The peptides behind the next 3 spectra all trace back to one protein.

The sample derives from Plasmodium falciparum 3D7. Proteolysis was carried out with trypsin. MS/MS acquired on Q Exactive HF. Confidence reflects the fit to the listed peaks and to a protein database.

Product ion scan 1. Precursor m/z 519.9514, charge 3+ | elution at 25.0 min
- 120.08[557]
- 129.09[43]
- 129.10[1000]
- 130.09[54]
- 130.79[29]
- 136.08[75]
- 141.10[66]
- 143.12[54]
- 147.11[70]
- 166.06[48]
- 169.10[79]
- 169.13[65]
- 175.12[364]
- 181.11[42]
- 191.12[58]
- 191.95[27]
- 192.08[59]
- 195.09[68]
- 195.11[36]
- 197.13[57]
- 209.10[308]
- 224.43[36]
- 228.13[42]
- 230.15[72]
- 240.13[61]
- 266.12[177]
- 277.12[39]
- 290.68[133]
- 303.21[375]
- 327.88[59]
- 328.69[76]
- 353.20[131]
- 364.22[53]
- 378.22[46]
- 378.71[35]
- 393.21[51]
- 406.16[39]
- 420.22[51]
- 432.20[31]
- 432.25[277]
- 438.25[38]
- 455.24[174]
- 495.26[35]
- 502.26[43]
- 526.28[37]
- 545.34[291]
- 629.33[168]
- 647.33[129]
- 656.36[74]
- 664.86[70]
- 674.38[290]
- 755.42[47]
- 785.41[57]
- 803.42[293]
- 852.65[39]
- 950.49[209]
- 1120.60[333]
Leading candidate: TKAHGLFEEIEKR
Confidence in the match: confident
Runners-up: none found
Annotated peaks:
- 120.08[557] Imm-F
- 129.09[43] ?
- 129.10[1000] ?
- 130.09[54] ?
- 130.79[29] ?
- 136.08[75] ?
- 141.10[66] ?
- 143.12[54] ?
- 147.11[70] ?
- 166.06[48] ?
- 169.10[79] ?
- 169.13[65] ?
- 175.12[364] y1
- 181.11[42] int. AH-CO
- 191.12[58] ?
- 191.95[27] ?
- 192.08[59] ?
- 195.09[68] int. HG
- 195.11[36] ?
- 197.13[57] ?
- 209.10[308] int. AH
- 224.43[36] ?
- 228.13[42] ?
- 230.15[72] b2
- 240.13[61] ?
- 266.12[177] int. AHG
- 277.12[39] int. FE
- 290.68[133] ?
- 303.21[375] y2
- 327.88[59] ?
- 328.69[76] y5-H2O^2+
- 353.20[131] ?
- 364.22[53] ?
- 378.22[46] b7^2+
- 378.71[35] ?
- 393.21[51] y6-H2O^2+
- 406.16[39] int. FEE
- 420.22[51] ?
- 432.20[31] ?
- 432.25[277] y3
- 438.25[38] b4
- 455.24[174] int. HGLF
- 495.26[35] b5
- 502.26[43] ?
- 526.28[37] ?
- 545.34[291] y4
- 629.33[168] y10^2+
- 647.33[129] ?
- 656.36[74] y5-H2O
- 664.86[70] y11^2+
- 674.38[290] y5
- 755.42[47] b7
- 785.41[57] y6-H2O
- 803.42[293] y6
- 852.65[39] ?
- 950.49[209] y7
- 1120.60[333] y9

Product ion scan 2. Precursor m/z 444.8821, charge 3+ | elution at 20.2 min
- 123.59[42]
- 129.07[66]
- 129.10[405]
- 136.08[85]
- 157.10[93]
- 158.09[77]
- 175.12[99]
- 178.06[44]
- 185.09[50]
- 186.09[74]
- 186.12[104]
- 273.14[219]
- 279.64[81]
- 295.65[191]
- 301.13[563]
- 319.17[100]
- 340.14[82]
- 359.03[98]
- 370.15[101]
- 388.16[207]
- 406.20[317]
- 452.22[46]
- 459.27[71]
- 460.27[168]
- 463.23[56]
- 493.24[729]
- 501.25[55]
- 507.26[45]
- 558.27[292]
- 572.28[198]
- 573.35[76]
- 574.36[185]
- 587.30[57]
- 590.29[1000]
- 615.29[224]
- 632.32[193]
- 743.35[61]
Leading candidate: HYSLGGQPSSSGR
Confidence in the match: confident
Runners-up: none found
Annotated peaks:
- 123.59[42] ?
- 129.07[66] ?
- 129.10[405] ?
- 136.08[85] Imm-Y
- 157.10[93] int. PS-CO
- 158.09[77] y1-NH3
- 175.12[99] y1
- 178.06[44] ?
- 185.09[50] int. PS
- 186.09[74] int. GQ
- 186.12[104] ?
- 273.14[219] a2
- 279.64[81] b5^2+
- 295.65[191] y6^2+
- 301.13[563] b2
- 319.17[100] y3
- 340.14[82] ?
- 359.03[98] ?
- 370.15[101] b3-H2O
- 388.16[207] b3
- 406.20[317] y4
- 452.22[46] ?
- 459.27[71] ?
- 460.27[168] ?
- 463.23[56] ?
- 493.24[729] y5
- 501.25[55] b4
- 507.26[45] ?
- 558.27[292] b5
- 572.28[198] y6-H2O
- 573.35[76] ?
- 574.36[185] ?
- 587.30[57] ?
- 590.29[1000] y6
- 615.29[224] b6
- 632.32[193] ?
- 743.35[61] b7

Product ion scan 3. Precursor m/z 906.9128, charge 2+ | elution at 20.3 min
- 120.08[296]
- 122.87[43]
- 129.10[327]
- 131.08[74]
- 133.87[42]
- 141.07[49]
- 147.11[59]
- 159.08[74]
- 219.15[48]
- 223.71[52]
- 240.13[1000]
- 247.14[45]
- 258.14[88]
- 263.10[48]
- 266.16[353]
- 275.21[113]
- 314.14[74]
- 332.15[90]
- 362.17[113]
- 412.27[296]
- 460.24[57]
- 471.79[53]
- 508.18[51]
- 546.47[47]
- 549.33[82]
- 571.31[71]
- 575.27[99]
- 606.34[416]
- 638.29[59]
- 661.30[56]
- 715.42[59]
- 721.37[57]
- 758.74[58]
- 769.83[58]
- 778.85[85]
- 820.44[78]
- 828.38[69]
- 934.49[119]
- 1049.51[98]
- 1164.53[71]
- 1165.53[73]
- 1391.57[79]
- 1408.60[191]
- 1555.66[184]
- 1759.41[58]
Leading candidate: GTVFDEDDNVDGHHKK
Confidence in the match: confident
Runners-up: none found
Annotated peaks:
- 120.08[296] Imm-F
- 122.87[43] ?
- 129.10[327] y1-H2O
- 131.08[74] a2
- 133.87[42] ?
- 141.07[49] b2-H2O
- 147.11[59] y1
- 159.08[74] b2
- 219.15[48] int. VF-CO
- 223.71[52] ?
- 240.13[1000] b3-H2O
- 247.14[45] int. VF
- 258.14[88] b3
- 263.10[48] int. FD
- 266.16[353] int. HK
- 275.21[113] y2
- 314.14[74] ?
- 332.15[90] int. GHH
- 362.17[113] int. VFD
- 412.27[296] y3
- 460.24[57] int. GHHK
- 471.79[53] ?
- 508.18[51] ?
- 546.47[47] ?
- 549.33[82] y4
- 571.31[71] ?
- 575.27[99] ?
- 606.34[416] y5
- 638.29[59] y11-H2O^2+
- 661.30[56] ?
- 715.42[59] ?
- 721.37[57] y6
- 758.74[58] ?
- 769.83[58] y13-NH3^2+
- 778.85[85] ?
- 820.44[78] y7
- 828.38[69] ?
- 934.49[119] y8
- 1049.51[98] y9
- 1164.53[71] y10
- 1165.53[73] y10 isotope
- 1391.57[79] y12-NH3
- 1408.60[191] y12
- 1555.66[184] y13
- 1759.41[58] ?

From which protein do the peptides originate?
Uncharacterized protein (PF3D7_0702500, Q8IC42).

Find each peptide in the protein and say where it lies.
GTVFDEDDNVDGHHKK (75-90), TKAHGLFEEIEKR (91-103), HYSLGGQPSSSGR (209-221).

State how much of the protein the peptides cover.
42 out of 253 residues (17%).